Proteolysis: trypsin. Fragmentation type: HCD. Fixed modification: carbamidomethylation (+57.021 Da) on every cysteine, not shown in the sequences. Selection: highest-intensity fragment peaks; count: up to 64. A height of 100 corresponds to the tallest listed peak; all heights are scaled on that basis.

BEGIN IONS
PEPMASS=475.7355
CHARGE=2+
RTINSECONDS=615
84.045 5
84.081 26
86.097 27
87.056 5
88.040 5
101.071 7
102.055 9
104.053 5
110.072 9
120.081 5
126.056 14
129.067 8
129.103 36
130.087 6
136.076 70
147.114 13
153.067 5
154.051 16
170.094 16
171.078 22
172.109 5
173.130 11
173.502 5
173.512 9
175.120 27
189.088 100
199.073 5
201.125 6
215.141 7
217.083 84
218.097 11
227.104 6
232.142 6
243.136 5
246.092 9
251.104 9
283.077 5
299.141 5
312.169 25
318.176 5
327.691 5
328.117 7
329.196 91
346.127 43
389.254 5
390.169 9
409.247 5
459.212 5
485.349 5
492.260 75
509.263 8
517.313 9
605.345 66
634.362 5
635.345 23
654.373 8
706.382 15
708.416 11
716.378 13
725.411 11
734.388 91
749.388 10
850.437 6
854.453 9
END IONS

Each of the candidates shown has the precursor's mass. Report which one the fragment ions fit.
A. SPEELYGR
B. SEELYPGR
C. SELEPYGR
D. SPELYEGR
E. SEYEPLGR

SEELYPGR, option B. The b and y ion matches total 2 for A, 9 for B, 6 for C, 2 for D and 4 for E.

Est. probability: 0.99
Peak identities:
175.12  y1 +R
232.14  y2 +G
329.20  y3 +P
492.26  y4 +Y
605.35  y5 +L
734.39  y6 +E
217.08  b2 +SE
346.13  b3 +E
459.21  b4 +L
312.17  y3-NH3
716.38  y6-H2O
199.07  b2-H2O
328.12  b3-H2O
189.09  a2
215.14  int(EL-CO)
243.14  int(EL)
84.05  imm E-H2O
86.10  imm L/I
102.06  imm E
136.08  imm Y